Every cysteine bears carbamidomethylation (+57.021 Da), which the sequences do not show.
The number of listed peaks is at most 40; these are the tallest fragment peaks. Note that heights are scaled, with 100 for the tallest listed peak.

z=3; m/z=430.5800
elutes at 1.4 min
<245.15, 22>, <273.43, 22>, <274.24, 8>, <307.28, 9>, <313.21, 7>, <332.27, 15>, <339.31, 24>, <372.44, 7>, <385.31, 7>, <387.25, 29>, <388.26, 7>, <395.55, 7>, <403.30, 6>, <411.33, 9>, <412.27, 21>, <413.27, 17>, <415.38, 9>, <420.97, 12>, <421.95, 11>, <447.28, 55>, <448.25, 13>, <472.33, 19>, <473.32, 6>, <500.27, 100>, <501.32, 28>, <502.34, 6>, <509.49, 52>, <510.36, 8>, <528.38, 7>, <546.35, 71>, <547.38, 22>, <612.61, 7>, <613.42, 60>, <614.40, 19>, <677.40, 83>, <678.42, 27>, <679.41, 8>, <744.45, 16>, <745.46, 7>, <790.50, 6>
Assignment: [Delta:H(2)C(2)]-FVNILMVDGKK
Reliability: 90%
PTMs: an acetaldehyde adduct on the N-terminus
Calculated monoisotopic mass: 1288.7213 Da
Share of listed intensity explained: 80%
Backbone bonds with an ion: 7 of 10
Observed mass: 1288.718 Da
Residues the ladder does not order: F1-V2, G9-K11
Annotation:
<245.15, 22> "a2+", <273.43, 22> "?", <274.24, 8> "?", <307.28, 9> "b5++", <313.21, 7> "?", <332.27, 15> "y3+", <339.31, 24> "y6++", <372.44, 7> "?", <385.31, 7> "?", <387.25, 29> "b3+", <388.26, 7> "b3+ isotope", <395.55, 7> "?", <403.30, 6> "?", <411.33, 9> "?", <412.27, 21> "?", <413.27, 17> "?", <415.38, 9> "?", <420.97, 12> "?", <421.95, 11> "?", <447.28, 55> "y4+", <448.25, 13> "y4+ isotope", <472.33, 19> "a4+", <473.32, 6> "?", <500.27, 100> "b4+", <501.32, 28> "b4+ isotope", <502.34, 6> "?", <509.49, 52> "y9++", <510.36, 8> "?", <528.38, 7> "y5-H2O+", <546.35, 71> "y5+", <547.38, 22> "y5+ isotope", <612.61, 7> "?", <613.42, 60> "b5+", <614.40, 19> "b5+ isotope", <677.40, 83> "y6+", <678.42, 27> "y6+ isotope", <679.41, 8> "?", <744.45, 16> "b6+", <745.46, 7> "b6+ isotope", <790.50, 6> "y7+"

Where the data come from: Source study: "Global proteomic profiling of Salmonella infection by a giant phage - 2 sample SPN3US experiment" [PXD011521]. Peptides were produced with trypsin as the protease. The peptides were measured on LTQ Orbitrap Velos. The fragment scans are low resolution (about ±0.5 m/z).